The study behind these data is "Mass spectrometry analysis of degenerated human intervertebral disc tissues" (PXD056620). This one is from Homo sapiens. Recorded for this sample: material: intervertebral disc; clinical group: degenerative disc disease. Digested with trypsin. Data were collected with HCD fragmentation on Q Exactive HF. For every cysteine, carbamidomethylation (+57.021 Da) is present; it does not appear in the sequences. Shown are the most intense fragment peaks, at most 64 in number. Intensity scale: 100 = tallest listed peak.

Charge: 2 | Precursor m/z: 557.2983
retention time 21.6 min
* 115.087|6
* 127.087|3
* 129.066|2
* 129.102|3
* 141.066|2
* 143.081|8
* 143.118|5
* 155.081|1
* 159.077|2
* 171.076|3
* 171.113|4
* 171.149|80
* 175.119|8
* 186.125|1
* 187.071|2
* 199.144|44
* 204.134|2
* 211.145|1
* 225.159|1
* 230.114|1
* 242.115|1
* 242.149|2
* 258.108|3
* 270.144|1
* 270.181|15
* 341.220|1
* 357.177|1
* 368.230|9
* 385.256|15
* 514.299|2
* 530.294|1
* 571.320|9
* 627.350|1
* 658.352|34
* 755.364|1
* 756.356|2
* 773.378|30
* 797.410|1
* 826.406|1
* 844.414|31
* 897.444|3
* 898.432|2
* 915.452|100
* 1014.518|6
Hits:
1. VVAADSGEPLR 99%
Molecular formula: C47H80N14O17 | Calculated monoisotopic mass: 1112.5826 Da | Precursor mass error: -0.5 ppm | Explained intensity: 94% | Bonds covered: 9 of 10 | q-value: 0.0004 | Protein's organism: Homo sapiens | Observed mass: 1112.582 Da
Peak annotations:
115.087 → internal-AA-28
143.081 → internal-AA
143.118 → internal-VA-28
159.077 → internal-AD-28
171.113 → internal-VA
171.149 → a2
175.119 → y1
187.071 → internal-AD
199.144 → b2
211.145 → internal-PL
242.149 → internal-VAA
258.108 → internal-AAD
270.181 → b3
341.220 → b4
357.177 → internal-VAAD
368.230 → y3-17
385.256 → y3
514.299 → y4
571.320 → y5
658.352 → y6
755.364 → y7-18
756.356 → y7-17
773.378 → y7
844.414 → y8
897.444 → y9-18
898.432 → y9-17
915.452 → y9
1014.518 → y10